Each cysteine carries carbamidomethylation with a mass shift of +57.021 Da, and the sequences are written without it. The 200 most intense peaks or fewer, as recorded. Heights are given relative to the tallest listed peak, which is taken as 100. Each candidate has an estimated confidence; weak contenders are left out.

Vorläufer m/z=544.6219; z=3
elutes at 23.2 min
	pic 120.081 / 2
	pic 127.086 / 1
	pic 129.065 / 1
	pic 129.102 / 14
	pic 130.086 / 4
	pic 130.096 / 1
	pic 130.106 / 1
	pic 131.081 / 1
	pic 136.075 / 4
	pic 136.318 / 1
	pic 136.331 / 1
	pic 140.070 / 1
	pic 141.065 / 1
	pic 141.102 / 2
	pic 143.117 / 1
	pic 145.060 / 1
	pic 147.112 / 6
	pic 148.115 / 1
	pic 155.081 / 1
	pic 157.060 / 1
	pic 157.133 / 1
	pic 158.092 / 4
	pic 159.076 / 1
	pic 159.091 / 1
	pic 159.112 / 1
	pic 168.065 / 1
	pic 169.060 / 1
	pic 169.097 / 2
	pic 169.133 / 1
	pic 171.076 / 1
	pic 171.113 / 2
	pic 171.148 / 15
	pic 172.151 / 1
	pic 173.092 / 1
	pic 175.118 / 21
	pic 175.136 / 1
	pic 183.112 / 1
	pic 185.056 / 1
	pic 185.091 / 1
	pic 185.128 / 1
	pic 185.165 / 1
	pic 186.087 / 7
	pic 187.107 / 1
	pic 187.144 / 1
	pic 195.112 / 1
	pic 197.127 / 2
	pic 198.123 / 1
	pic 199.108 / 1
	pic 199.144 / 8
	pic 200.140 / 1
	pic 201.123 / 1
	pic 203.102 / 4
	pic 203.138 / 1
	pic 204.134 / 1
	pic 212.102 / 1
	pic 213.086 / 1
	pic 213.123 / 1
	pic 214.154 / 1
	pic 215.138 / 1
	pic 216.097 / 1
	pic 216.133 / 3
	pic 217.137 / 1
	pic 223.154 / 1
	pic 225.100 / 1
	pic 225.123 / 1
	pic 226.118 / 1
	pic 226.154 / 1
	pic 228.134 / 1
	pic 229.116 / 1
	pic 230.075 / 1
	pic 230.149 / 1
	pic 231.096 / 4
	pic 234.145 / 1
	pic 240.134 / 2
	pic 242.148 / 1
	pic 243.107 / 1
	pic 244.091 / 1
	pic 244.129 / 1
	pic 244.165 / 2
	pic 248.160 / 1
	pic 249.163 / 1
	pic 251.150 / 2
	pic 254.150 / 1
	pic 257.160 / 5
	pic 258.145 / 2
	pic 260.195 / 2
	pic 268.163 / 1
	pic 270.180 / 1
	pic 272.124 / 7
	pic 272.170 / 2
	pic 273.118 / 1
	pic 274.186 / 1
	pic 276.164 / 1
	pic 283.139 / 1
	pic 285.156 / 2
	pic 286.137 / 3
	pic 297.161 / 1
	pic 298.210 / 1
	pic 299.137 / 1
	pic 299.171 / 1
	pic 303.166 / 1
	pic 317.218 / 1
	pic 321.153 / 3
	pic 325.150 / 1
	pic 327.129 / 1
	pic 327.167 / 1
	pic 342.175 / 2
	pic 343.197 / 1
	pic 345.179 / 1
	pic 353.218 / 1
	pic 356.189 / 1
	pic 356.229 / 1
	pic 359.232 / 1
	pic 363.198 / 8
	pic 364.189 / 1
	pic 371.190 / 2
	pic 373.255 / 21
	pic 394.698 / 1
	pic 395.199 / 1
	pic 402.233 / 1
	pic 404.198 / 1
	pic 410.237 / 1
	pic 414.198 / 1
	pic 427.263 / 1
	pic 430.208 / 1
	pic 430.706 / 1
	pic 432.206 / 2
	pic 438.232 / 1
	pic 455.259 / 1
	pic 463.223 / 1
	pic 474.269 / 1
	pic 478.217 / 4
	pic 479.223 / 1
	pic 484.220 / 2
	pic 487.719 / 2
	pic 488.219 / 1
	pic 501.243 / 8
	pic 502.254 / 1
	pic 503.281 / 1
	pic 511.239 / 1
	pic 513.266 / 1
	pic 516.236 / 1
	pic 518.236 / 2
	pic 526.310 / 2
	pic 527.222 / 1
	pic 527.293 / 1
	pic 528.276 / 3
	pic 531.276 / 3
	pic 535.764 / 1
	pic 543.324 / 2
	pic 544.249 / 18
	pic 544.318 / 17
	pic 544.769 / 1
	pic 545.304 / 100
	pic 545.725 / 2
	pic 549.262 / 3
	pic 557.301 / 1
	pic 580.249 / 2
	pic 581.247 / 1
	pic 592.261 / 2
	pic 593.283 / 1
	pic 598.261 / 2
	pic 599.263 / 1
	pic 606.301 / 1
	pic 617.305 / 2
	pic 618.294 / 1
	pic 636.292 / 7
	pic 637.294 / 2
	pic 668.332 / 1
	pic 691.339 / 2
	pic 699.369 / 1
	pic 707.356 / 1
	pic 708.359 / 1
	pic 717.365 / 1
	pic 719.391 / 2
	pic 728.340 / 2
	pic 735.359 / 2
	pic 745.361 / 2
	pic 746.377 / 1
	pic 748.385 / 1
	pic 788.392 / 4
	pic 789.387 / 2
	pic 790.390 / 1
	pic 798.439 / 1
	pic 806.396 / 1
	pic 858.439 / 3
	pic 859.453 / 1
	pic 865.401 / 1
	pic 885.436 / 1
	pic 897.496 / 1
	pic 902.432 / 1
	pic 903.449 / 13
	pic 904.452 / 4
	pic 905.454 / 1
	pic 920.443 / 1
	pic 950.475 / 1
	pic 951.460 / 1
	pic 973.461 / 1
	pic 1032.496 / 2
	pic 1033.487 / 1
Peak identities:
ion	m/z
y1 +R	175.118
y2 +T	276.164
y3 +S	363.198
y5 +AN(deam)	549.262
y6 +S	636.292
y7 +V	735.359
y8 +A	806.396
y9 +P	903.449
y10 +E	1032.496
y14++	717.365
b2 +VV	199.144
b3 +V	298.210
b9	897.496
y1-NH3	158.092
y8-H2O	788.392
y8-H2O++	394.698
y9-H2O	885.436
a2	171.148
int(AVS-H2O)	240.134
int(AVS)	258.145
int(PAV)	268.163
int(SSK-H2O)	285.156
int(SSK)	303.166
int(SKE-H2O)	327.167
int(SKE)	345.179
int(VSSK)	402.233
int(SSKE)	432.206
a2 M+1	172.151
y8-H2O++ M+1	395.199
y6 M+1	637.294
y9 M+1	904.452
y9 M+2	905.454
Peptide: VVVSSKEPAVSAN(deam)STR
Estimated confidence: confident
Lower-ranked matches: nothing close
Formula: C68H118N20O26; Backbone bonds with an ion: 11 of 15; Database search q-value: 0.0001; From protein: WD repeat and HMG-box DNA-binding protein 1 (Wdhd1, P59328); Residues: 907-922; Protein's organism: Mus musculus; Residues whose order the peaks leave open: S4-K6, A12-N13

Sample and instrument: The biological material was derived from Mus musculus. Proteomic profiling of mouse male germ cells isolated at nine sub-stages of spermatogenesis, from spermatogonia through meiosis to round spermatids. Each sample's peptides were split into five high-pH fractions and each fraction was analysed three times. Experimental condition: material: male germ cells; fraction: fraction 1. Digestion of the proteins employed trypsin. The measurements used Q Exactive HF as the mass spectrometer and HCD for fragmentation.